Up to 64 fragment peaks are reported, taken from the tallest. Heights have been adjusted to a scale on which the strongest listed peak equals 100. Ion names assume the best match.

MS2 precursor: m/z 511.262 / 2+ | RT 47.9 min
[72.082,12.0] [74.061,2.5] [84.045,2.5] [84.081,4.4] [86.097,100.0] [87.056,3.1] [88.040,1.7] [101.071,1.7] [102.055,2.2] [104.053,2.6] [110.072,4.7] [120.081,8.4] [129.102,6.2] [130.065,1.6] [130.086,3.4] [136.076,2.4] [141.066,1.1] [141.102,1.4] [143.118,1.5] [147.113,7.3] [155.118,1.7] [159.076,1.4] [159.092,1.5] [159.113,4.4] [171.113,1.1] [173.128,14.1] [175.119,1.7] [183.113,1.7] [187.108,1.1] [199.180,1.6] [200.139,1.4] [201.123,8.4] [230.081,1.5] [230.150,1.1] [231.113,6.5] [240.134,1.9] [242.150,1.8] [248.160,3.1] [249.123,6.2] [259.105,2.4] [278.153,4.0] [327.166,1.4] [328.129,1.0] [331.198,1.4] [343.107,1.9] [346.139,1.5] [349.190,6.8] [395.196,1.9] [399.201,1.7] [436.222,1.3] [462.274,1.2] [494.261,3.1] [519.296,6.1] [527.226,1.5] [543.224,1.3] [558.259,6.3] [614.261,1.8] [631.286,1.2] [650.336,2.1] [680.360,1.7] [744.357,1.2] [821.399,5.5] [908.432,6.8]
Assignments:
147.113 → y1 +K
278.153 → y2 +M
349.190 → y3 +A
462.274 → y4 +L
519.296 → y5 +G
650.336 → y6 +M
821.399 → y8 +GN
908.432 → y9 +S
201.123 → b2 +IS
129.102 → y1-H2O
130.086 → y1-NH3
183.113 → b2-H2O
240.134 → b3-H2O
543.224 → b6-NH3
173.128 → a2
230.150 → a3
143.118 → int(GL-CO)
171.113 → int(GL)
242.150 → int(GLA)
259.105 → int(SGN)
84.081 → imm. K-NH3
86.097 → imm. L/I
87.056 → imm. N
104.053 → imm. M
ID: ISGNMGLAMK
Certainty: almost certain, 99%
Next best: n/a
Elemental formula: C42H76N12O13S2
Theoretical neutral mass: 1020.5096 Da
Share of listed intensity explained: 65%
Bond coverage: 8 of 9
Protein match: Sterol carrier protein 2 (scp2a, A0A8C4HBH0)
Location: 505-514
Protein's organism: Dicentrarchus labrax
Precursor neutral mass: 1020.509 Da
Residues whose order the peaks leave open: G3-N4

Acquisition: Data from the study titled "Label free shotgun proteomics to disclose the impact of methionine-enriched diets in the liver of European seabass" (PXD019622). The sample was taken from Dicentrarchus labrax. The sample: material: liver; time: 85 days of feeding. Protease used: trypsin. Data acquired on Q Exactive.